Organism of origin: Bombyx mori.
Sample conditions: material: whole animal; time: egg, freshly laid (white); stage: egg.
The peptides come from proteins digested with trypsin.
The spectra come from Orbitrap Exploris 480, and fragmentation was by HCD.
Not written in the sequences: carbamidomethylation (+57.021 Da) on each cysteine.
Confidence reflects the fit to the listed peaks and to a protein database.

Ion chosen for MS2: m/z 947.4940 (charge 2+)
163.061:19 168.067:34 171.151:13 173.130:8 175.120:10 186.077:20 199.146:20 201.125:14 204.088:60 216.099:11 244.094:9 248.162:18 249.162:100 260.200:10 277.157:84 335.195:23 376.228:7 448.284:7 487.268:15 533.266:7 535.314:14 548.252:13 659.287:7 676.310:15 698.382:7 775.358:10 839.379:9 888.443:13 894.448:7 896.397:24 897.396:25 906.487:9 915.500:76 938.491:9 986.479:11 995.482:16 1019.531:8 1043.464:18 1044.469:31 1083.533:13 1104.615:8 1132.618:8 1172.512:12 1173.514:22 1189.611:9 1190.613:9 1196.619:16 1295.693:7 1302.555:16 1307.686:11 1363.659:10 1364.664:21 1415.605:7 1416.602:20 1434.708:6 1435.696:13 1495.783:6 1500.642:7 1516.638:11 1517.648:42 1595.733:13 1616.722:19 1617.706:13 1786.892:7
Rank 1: [+27.9949]-AEAMRPAQSILYSLSTK
How sure: 0.30
Other possibilities: nothing close
Fragment matches: 248.162 y2, 335.195 y3, 448.284 y4, 535.314 y5, 698.382 y6, 1083.533 b10, 1196.619 b11, 533.266 b10-H2O^2+, 938.491 precursor-H2O^2+